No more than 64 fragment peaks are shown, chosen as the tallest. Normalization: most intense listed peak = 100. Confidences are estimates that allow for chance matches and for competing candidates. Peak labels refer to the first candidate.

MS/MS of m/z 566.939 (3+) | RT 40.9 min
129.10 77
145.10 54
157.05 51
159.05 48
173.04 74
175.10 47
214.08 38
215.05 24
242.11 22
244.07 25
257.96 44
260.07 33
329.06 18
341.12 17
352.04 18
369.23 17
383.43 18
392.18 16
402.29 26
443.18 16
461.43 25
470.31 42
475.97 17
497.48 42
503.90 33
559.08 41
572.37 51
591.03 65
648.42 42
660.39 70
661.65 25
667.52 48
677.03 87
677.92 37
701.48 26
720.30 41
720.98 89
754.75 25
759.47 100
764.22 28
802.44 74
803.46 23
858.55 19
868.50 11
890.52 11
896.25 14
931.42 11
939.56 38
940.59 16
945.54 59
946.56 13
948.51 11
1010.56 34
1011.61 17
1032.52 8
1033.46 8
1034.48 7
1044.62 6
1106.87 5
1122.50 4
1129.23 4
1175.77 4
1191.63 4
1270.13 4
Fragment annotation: a2 (145.10), y1-H2O (157.05), b2 (173.04), y1 (175.10), b3-H2O (242.11), b3 (260.07), b4-H2O (329.06), y3 (402.29), y8-H2O++ (461.43), y8++ (470.31), y5 (572.37), y11++ (591.03), y12++ (648.42), y13++ (677.03), y6 (701.48), y14++ (720.30), y15++ (764.22), y7 (802.44), y7 isotope (803.46), y8 (939.56), y8 isotope (940.59), y9 (1010.56), y9 isotope (1011.61)
Best candidate: N(+0.98)GSSGDGIAHTEGILNR - 90%
Modifications: deamidation on N1 | Calculated monoisotopic mass: 1697.7969 Da | Taxon: Mus musculus | Precursor neutral mass: 1697.795 Da

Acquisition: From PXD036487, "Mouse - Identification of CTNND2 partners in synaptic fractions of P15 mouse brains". The material is from Mus musculus. The sample: strain: Swiss; material: brain synaptic membrane fraction; time: postnatal day 15. Cleavage enzyme: trypsin. Instrument = Orbitrap Fusion; fragmentation = HCD. Low-resolution MS/MS; allow 0.5 m/z on fragment masses.